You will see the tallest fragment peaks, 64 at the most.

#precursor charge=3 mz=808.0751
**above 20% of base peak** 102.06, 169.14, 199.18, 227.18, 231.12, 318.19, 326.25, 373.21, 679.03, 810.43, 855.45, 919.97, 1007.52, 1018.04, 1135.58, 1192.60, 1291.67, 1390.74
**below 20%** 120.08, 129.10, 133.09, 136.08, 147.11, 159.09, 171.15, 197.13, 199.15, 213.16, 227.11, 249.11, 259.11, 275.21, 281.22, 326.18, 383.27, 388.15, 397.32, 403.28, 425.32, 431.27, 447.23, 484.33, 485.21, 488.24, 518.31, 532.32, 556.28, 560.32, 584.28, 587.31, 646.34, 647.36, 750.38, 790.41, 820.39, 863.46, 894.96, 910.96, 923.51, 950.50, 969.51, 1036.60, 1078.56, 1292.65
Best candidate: (pyro)-QFEPVEGTEKEELLYEGWKK
Match probability: 99%
PTMs: cyclisation to pyroglutamate on the N-terminus; Chemical formula: C112H164N24O36; Monoisotopic mass: 2421.1740 Da; Mass error: +12.2 ppm; Backbone bonds with an ion: 12 of 19; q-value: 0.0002; Order not fixed by the main ion series: Q1-F2, G7-E12, G17-W18
Marked peaks:
102.06,imm(E)
120.08,imm(F)
129.10,y1-H2O
136.08,imm(Y)
147.11,y1
159.09,imm(W)
231.12,a2
259.11,b2
275.21,y2
388.15,b3
485.21,b4
518.31,y4
556.28,a5
584.28,b5
647.36,y5
679.03,y17+++
810.43,y6
855.45,y14++
910.96,y15-H2O++
919.97,y15++
923.51,y7
969.51,y16++
1018.04,y17++
1036.60,y8
Probable co-eluting peptide: LIVVGGAGSLYVDPEK, 2+, precursor 808.96. Ions: b2 227.18, b3 326.25, y3 373.21, b4 425.32, y4 488.24, y5 587.31, y6 750.38, y7 863.46, y8 950.50, y9 1007.52, y10 1078.56, y11 1135.58, y12 1192.60, y13 1291.67, y14 1390.74

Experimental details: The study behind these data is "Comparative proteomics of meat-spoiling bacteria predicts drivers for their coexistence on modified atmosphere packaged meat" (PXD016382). Recorded for this sample: material: bacterial cells; medium: meat simulation medium; time: exponential growth phase. The sample was digested using trypsin. Mass spectrometer: Q Exactive HF-X. Fragmentation method: HCD.